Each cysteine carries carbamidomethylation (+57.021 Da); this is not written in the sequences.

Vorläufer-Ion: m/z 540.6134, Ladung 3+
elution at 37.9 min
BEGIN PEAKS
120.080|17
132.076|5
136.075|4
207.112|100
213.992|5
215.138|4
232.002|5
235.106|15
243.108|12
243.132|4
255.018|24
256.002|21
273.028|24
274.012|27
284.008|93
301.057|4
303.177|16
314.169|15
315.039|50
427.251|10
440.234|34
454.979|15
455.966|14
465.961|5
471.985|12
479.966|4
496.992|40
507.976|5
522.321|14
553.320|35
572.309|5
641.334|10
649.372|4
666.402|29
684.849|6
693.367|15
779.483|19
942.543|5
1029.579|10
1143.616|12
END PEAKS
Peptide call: SFNQNSYLIIHQR, very strong, 99%
Elemental formula: C72H110N22O21; Calculated monoisotopic mass: 1618.8216 Da; Precursor error: -2.0 ppm; Cleavages seen: 9 of 12; From protein: Zinc finger protein 852 (ZNF852, Q6ZMS4); Position in protein: 419-431; Species: Homo sapiens; Observed mass: 1618.818 Da
Peak identities: 120.08: imm. F | 136.08: imm. Y | 207.11: a2 | 235.11: b2 | 243.11: int(NQ) | 303.18: y2 | 440.23: y3 | 553.32: y4 | 572.31: y9 2+ | 649.37: y5-NH3 | 666.40: y5 | 684.85: y11-NH3 2+ | 693.37: y11 2+ | 779.48: y6 | 942.54: y7 | 1029.58: y8 | 1143.62: y9

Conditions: Source organism: Homo sapiens. Protease used: trypsin. The fragments were produced by HCD.